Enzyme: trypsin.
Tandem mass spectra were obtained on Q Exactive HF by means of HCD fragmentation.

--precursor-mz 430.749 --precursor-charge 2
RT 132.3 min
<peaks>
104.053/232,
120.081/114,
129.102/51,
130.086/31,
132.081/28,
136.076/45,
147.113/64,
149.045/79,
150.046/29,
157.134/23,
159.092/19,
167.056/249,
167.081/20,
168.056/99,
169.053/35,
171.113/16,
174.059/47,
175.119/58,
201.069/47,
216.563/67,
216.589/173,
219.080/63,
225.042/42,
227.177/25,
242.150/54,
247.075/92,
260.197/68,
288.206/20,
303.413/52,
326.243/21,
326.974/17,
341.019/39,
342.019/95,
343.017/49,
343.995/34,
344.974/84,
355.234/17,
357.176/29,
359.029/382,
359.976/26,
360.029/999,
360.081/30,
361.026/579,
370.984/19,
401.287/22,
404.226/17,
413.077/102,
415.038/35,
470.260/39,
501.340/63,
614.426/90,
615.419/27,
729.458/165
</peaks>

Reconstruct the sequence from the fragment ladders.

Neutral mass 859.483 Da (precursor m/z 430.749, 2+).

y series from the C-terminal end, starting value H2O + H+ (19.018):
y1 147.113: +128.095 = K
y2 260.197: +113.084 = L/I
y? 501.340: +241.143 = a mass that would fit L/I + Q
y? 614.426: +113.086 = L/I
y? 729.458: +115.032 = D
Step from the last y ion to MH+: 131.03 = M

These steps get as far as MDL<241.143>LK, leaving the gaps open. L stands for leucine or isoleucine, which have the same mass.

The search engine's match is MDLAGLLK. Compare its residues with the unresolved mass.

AGL weighs 241.143, for the gap of 241.143.
Calculated mass 859.484 Da; observed 859.483 Da.

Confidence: secure
Annotation: 147.113: y1+, 260.197: y2+, 501.340: y5+, 614.426: y6+, 729.458: y7+, 247.075: b2+, 129.102: y1-H2O+, 130.086: y1-NH3+, 219.080: a2+, 104.053: imm. M